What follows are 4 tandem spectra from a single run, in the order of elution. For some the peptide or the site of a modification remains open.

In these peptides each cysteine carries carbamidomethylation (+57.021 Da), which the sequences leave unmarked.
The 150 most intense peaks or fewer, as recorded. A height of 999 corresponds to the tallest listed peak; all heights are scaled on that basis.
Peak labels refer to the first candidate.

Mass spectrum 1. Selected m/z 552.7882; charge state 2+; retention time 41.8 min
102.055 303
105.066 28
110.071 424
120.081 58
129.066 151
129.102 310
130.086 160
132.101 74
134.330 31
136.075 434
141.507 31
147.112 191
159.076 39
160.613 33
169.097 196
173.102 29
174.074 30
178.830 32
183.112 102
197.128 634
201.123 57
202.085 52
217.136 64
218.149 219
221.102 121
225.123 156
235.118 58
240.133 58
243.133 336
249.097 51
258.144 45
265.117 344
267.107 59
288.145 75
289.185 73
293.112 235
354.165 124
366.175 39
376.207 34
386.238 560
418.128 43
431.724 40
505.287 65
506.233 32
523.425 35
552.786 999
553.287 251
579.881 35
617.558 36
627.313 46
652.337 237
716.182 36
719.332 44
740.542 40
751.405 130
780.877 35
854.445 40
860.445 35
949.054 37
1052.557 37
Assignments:
102.055: Imm-E
110.071: Imm-H
129.102: y1-H2O
130.086: y1-NH3
147.112: y1
169.097: PA internal
197.128: a2
201.123: y2-NH3
218.149: y2
225.123: b2
235.118: HP internal
240.133: PAA internal
243.133: IE internal
249.097: EH-H2O internal
267.107: EH internal
289.185: y3
354.165: b3
366.175: VEH internal
376.207: y7 2+
386.238: y4
431.724: y8-H2O 2+
552.786: precursor 2+
553.287: precursor 2+ 13C
652.337: y6
719.332: b6
751.405: y7
Candidate peptides:
1. [-17.0265]-QIEVEHPAAK (confidence 0.99)
Modified residues: cyclisation to pyroglutamate on the N-terminus; Precursor mass error: +0.7 ppm; Backbone bonds with an ion: 7 of 9; Source protein: T-complex protein 1 subunit alpha (Bma-cct-1, A0A0K0JJG4); Residues: 68-77; Species: Brugia malayi; Measured neutral mass: 1103.562 Da; Order not fixed by the main ion series: Q1-I2, E5-H6

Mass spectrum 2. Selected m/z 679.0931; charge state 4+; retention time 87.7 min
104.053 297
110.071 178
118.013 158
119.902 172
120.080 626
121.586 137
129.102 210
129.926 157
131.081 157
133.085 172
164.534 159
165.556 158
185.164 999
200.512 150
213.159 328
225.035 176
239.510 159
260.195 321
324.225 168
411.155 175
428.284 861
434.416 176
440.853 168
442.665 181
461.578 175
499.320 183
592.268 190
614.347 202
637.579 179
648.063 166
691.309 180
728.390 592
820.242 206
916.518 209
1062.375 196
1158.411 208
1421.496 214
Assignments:
104.053: Imm-M
110.071: Imm-H
120.080: Imm-F
129.102: y1-H2O
185.164: a2
213.159: b2
260.195: y2
428.284: y4
499.320: y5
614.347: y6
728.390: y7
Candidate peptides:
1. IVEFLQSHGEITAMTGDGVNDAPALK (confidence 0.60)
Measured neutral mass: 2712.343 Da

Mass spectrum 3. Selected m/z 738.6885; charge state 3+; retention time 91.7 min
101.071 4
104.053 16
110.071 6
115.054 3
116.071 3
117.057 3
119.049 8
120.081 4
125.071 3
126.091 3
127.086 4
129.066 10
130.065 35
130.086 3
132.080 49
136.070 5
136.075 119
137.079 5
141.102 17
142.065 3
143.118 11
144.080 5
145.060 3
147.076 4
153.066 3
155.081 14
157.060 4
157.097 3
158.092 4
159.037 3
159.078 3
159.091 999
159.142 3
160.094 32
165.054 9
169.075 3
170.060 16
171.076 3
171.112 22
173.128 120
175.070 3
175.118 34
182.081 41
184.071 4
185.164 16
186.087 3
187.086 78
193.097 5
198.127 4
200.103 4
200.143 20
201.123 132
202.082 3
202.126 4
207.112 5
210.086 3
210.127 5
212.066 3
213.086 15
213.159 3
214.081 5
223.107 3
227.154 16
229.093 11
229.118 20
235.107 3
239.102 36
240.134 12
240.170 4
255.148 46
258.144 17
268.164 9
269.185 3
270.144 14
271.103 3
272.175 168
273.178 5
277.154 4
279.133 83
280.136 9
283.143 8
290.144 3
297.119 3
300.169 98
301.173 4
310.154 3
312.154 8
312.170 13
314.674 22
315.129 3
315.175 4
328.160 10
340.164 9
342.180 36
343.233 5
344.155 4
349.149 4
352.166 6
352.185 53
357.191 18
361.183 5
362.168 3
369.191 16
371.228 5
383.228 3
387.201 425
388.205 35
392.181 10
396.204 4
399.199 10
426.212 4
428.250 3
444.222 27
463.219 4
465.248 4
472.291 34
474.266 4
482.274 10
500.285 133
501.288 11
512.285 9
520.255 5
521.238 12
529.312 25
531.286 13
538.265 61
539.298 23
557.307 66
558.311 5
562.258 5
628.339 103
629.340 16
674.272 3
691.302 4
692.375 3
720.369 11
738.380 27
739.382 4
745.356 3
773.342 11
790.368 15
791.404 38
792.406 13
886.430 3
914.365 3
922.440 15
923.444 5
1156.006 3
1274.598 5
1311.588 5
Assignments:
104.053: Imm-M
136.075: Imm-Y
137.079: Imm-Y 13C
158.092: y1-NH3
175.118: y1
184.071: SGG-H2O internal
201.123: a2
202.082: SGG internal
202.126: a2 13C
229.118: b2
240.134: LSG-H2O internal
258.144: LSG internal
268.164: PGI internal
290.144: y2
314.674: y6 2+
315.175: y6 2+ 13C
328.160: NNV internal
344.155: y3-NH3
349.149: YAN internal
361.183: y3
387.201: y7-H2O 2+
392.181: b3
396.204: y7 2+
399.199: ANNV internal
463.219: b4
474.266: y4
531.286: y5
628.339: y6
629.340: y6 13C
674.272: b6-NH3
691.302: b6
773.342: b7-NH3
790.368: b7
791.404: y7
792.406: y7 13C
886.430: b8-NH3
922.440: y8
923.444: y8 13C
1274.598: b13-H2O
1311.588: y13
Candidate peptides:
1. DLYANNVLSGGSTMYPGIADR (confidence 0.90)
Modified residues: none; Precursor mass error: +0.6 ppm; Backbone bonds with an ion: 14 of 20; Measured neutral mass: 2213.044 Da; Order not fixed by the main ion series: D1-L2, S9-T13

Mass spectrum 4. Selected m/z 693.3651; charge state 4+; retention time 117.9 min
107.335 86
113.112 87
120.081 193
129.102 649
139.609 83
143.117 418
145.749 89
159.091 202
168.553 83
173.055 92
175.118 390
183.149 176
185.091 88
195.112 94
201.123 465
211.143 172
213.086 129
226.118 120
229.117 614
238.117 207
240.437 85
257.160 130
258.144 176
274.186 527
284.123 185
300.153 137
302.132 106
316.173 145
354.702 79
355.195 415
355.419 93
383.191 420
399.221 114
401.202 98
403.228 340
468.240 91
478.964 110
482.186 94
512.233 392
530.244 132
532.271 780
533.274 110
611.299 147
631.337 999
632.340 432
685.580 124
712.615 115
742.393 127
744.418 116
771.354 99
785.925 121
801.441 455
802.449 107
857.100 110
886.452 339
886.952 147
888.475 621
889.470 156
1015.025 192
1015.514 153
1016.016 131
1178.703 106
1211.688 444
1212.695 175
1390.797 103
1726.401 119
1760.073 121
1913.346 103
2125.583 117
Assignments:
175.118: y1
183.149: PI-CO internal
201.123: IS internal
211.143: PI internal
213.086: b2-H2O
229.117: VE internal
257.160: y2-NH3
258.144: ISG internal
274.186: y2
284.123: b3-H2O
300.153: AVE internal
302.132: b3
316.173: y5 2+
383.191: b4-H2O
399.221: AVEV internal
401.202: b4
403.228: y3
512.233: b5-H2O
530.244: b5
532.271: y4
533.274: y4 13C
611.299: b6-H2O
631.337: y5
632.340: y5 13C
742.393: b7
744.418: y6
801.441: y7
802.449: y7 13C
886.452: b9
888.475: y8
1015.025: y19 2+
1211.688: y11
1212.695: y11 13C
Candidate peptides:
1. ETAVEVISGLSDDDKPIISGIVEEVR (confidence 0.99)
Modified residues: none; Precursor mass error: +1.0 ppm; Backbone bonds with an ion: 14 of 25; Measured neutral mass: 2769.431 Da; Order not fixed by the main ion series: E1-A3, V6-I7, S8-G9, L10-K15, P16-I18

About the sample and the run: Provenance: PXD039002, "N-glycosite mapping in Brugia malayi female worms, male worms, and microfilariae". Sample origin: Brugia malayi. The proteins underwent trypsin digestion. The instrument was Q Exactive, and the fragmentation method was HCD.